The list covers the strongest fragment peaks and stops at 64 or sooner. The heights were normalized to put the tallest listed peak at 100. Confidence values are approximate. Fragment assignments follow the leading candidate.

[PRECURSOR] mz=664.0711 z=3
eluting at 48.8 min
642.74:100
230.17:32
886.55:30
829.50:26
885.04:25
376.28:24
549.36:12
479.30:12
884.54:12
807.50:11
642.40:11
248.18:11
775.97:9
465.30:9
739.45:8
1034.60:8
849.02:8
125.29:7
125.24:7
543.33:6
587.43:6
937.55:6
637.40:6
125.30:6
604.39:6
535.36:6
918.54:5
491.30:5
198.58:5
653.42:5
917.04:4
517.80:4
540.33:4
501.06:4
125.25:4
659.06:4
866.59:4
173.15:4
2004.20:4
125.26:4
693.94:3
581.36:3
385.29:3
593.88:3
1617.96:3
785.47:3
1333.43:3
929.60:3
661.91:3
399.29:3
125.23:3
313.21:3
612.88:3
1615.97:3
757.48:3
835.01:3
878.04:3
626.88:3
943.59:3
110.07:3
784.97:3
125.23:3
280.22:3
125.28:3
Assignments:
tag ion	230.17
y1	376.28
y2	491.30
b4-CH4SO	540.33
b7(2+)	581.36
y6(2+)	593.88
y3	604.39
y7(2+)	637.40
precursor-CH4SO(3+)	642.74
b5-CH4SO	653.42
y8(2+)	693.94
y11(2+)	807.50
y5	829.50
Possible identities: {"[TMT6plex]-M[Oxidation]GGLISK[TMT6plex]PQLDK[TMT6plex]": 0.99}
Chemical formula: C80[13C]12H159N18[15N]3O24S; Precursor mass error: +0.7 ppm; Bond coverage: 8 of 11; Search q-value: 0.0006; Observed mass: 1989.191 Da

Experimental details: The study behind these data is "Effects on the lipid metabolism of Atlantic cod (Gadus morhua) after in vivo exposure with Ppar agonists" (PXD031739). Biological source: Gadus morhua. Juvenile male Atlantic cod were injected with the Ppar agonists WY-14,643 or GW501516 at low and high dose, or with solvent control. Liver proteomics with TMT 10-plex labelling was used to study effects on lipid metabolism. Sample conditions: material: liver. The proteins underwent trypsin digestion. For these measurements the instrument was Q Exactive and fragmentation was done by HCD.